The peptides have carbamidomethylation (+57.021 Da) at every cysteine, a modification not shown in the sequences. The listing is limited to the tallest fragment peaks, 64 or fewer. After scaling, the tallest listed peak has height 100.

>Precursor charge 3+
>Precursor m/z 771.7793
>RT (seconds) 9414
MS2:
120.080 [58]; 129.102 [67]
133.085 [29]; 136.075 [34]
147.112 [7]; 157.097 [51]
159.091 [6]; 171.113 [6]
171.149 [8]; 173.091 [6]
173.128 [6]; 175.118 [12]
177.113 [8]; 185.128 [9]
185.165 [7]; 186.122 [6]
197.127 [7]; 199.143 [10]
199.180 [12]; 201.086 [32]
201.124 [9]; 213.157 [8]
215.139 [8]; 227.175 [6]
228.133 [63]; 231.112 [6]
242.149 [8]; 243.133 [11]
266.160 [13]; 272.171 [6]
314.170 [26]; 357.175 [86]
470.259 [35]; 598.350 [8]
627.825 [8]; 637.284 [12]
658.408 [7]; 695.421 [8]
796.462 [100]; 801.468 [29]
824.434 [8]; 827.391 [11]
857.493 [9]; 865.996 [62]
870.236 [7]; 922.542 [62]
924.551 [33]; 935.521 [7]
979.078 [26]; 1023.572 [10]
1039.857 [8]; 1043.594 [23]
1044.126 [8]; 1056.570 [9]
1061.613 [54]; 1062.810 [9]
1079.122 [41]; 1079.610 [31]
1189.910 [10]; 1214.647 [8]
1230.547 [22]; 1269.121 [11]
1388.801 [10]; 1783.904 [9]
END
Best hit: [Carbamyl]-IAELLENVTLIHKPVSLQPR
Assignment confidence: very high, 99%
Other candidates: none found
PTMs: carbamylation on the N-terminus | Theoretical neutral mass: 2312.3216 Da | Mass error: -2.4 ppm | Explained intensity: 68% | Bond coverage: 12 of 19 | Protein's organism: Homo sapiens | Order not shown by the fragments: N7-I11, P14-V15, S16-Q18
Assigned peaks: [(129.102, "a1"), (157.097, "b1"), (173.091, "internal AE-CO"), (173.128, "internal VT-CO"), (175.118, "y1"), (197.127, "internal PV"), (199.180, "internal LL-CO"), (201.086, "internal AE"), (201.124, "internal VT"), (215.139, "internal TL"), (227.175, "internal LL"), (228.133, "b2"), (242.149, "internal LQ"), (243.133, "internal EL"), (266.160, "internal HK"), (272.171, "y2"), (314.170, "internal AEL"), (357.175, "b3"), (470.259, "b4"), (796.462, "y7"), (801.468, "y14++"), (857.493, "b15++"), (865.996, "y15++"), (922.542, "y16++"), (924.551, "y8"), (979.078, "y17++"), (1043.594, "y18++"), (1061.613, "y9"), (1079.122, "y19++")]

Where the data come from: Derived from Homo sapiens. Conditions of this sample: run type: fraction series; strain: HEK293; material: cells; dose: 1 mg peptide; fraction: 03. Peptides were generated by digestion with trypsin. For these spectra the fragmentation method was HCD.